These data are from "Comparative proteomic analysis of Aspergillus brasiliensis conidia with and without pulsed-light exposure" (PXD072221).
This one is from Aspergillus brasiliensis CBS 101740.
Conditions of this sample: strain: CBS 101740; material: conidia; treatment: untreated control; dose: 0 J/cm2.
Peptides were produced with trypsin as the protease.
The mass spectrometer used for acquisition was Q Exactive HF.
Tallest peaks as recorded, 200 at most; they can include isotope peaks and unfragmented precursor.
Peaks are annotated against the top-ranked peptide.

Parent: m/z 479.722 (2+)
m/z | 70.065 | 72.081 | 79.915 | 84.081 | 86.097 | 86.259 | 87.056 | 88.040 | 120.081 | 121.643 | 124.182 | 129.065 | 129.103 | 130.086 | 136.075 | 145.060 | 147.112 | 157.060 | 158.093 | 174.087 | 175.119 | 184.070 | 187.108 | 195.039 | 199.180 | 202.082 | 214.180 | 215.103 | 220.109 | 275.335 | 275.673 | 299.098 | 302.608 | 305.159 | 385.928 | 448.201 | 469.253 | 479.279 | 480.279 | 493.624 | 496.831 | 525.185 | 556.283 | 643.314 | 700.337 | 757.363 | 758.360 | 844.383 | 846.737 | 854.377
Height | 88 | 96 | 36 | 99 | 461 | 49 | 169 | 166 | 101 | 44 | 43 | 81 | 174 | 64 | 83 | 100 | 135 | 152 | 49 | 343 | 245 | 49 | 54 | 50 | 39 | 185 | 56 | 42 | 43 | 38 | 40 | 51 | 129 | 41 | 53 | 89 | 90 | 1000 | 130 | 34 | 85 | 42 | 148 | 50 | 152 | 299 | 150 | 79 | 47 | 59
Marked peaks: y_1 +R at 175.12, y_3 +FF at 469.25, y_4 +S at 556.28, y_5 +S at 643.31, y_6 +G at 700.34, y_7 +G at 757.36, y_8 +S at 844.38, b_2 +NS at 202.08, y_1-NH3 at 158.09, y_2-NH3 at 305.16, b_2-H2O at 184.07, b_4-NH3 at 299.10, a_1 at 87.06, a_2 at 174.09, internal-SG at 145.06, immonium F at 120.08, y_7 isotope at 758.36
Suggested sequence: NSGGSSFFR
Match probability: 99%
Modified residues: none
Calculated mass: 957.4304 Da
Explained intensity: 38%
Backbone bonds with an ion: 7 of 8
Protein match: Cell division control protein 48 (ASPBRDRAFT_59151, A0A1L9U660)
Protein positions: 788-796
Precursor neutral mass: 957.429 Da
Residues the ladder does not order: none